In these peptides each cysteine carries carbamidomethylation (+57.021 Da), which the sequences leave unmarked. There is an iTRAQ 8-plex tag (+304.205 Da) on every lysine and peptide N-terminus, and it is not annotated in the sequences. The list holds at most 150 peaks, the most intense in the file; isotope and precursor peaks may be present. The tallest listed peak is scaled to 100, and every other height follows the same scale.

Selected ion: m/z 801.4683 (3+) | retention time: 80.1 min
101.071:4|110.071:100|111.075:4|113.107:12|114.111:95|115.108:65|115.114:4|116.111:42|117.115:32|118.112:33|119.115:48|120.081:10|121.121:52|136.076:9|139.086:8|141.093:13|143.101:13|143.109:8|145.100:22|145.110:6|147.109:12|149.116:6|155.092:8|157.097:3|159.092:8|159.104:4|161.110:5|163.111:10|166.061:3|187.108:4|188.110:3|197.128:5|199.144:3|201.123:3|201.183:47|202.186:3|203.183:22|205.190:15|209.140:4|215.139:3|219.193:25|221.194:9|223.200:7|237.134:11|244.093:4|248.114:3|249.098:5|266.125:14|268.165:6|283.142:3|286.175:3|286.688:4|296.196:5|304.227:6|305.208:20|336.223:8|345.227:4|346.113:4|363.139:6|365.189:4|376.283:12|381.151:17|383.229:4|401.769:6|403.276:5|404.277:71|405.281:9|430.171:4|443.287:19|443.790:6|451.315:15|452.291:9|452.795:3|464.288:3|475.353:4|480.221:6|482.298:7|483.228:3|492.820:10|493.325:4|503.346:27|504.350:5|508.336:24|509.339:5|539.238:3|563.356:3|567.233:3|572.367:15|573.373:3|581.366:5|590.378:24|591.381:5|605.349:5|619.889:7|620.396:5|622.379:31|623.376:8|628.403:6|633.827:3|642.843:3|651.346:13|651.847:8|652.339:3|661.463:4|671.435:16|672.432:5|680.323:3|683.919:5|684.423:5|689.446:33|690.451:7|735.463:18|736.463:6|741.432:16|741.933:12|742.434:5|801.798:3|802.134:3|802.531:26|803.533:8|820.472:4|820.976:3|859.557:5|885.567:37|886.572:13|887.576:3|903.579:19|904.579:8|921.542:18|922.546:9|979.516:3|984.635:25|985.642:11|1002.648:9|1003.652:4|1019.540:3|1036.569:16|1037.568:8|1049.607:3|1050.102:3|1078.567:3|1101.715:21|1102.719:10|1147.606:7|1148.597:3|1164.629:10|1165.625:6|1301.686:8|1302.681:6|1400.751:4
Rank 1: VVSVLTVVHQDWLNGK
Confidence: very high
Alternatives: none in contention
Molecular formula: C96[13C]14H180N28[15N]2O29
Mass error: -4.7 ppm
Bonds covered: 14 of 15
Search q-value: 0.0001
Protein match: Immunoglobulin heavy constant gamma 2 (IGHG2, P01859)
Measured neutral mass: 2401.383 Da
Residues whose order the peaks leave open: L5-T6
Ion assignments: imm(Q) at 101.071; imm(H) at 110.071; imm(H) 13C at 111.075; tag reporter at 113.107; tag reporter at 114.111; tag reporter at 115.108; tag reporter at 115.114; tag reporter at 116.111; tag reporter at 117.115; tag reporter at 118.112; tag reporter at 119.115; tag reporter at 121.121; imm(W) at 159.092; int(VS) at 187.108; int(LT-H2O) at 197.128; int(VV) at 199.144; int(TV) at 201.123; int(VH-CO) at 209.140; int(LT) at 215.139; int(VH) at 237.134; int(QD) at 244.093; int(HQ) at 266.125; int(VSV-H2O) at 268.165; int(VSV) at 286.175; int(VHQ) at 365.189; a1+ at 376.283; int(HQD) at 381.151; b1+ at 404.277; b1+ 13C at 405.281; int(QDW) at 430.171; y1+ at 451.315; a2+ at 475.353; int(VHQD) at 480.221; b2+ at 503.346; b2+ 13C at 504.350; y2+ at 508.336; y2+ 13C at 509.339; int(HQDW) at 567.233; b3-H2O+ at 572.367; b3-H2O+ 13C at 573.373; b3+ at 590.378; b3+ 13C at 591.381; y3-NH3+ at 605.349; b9++ at 619.889; b9++ 13C at 620.396; y3+ at 622.379; y8++ at 651.346; y8++ 13C at 651.847; b4-H2O+ at 671.435; b4-H2O+ 13C at 672.432; b10++ at 683.919; b10++ 13C at 684.423; b4+ at 689.446; b4+ 13C at 690.451; y4+ at 735.463; y4+ 13C at 736.463; b11++ at 741.432; b11++ 13C at 741.933; b11++ 13C2 at 742.434; b6-H2O+ at 885.567; b6-H2O+ 13C at 886.572; b6-H2O+ 13C2 at 887.576; b6+ at 903.579; b6+ 13C at 904.579; y5+ at 921.542; y5+ 13C at 922.546; b7-H2O+ at 984.635; b7-H2O+ 13C at 985.642; b7+ at 1002.648; b7+ 13C at 1003.652; y6-NH3+ at 1019.540; y6+ at 1036.569; y6+ 13C at 1037.568; b8+ at 1101.715; b8+ 13C at 1102.719; y7-NH3+ at 1147.606; y7+ at 1164.629; y7+ 13C at 1165.625; y8+ at 1301.686; y8+ 13C at 1302.681; y9+ at 1400.751

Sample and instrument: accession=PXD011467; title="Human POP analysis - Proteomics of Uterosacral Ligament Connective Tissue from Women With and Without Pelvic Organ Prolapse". Taxon: Homo sapiens. Experimental condition: material: uterosacral ligament connective tissue. For digestion, trypsin was used. Run on Q Exactive.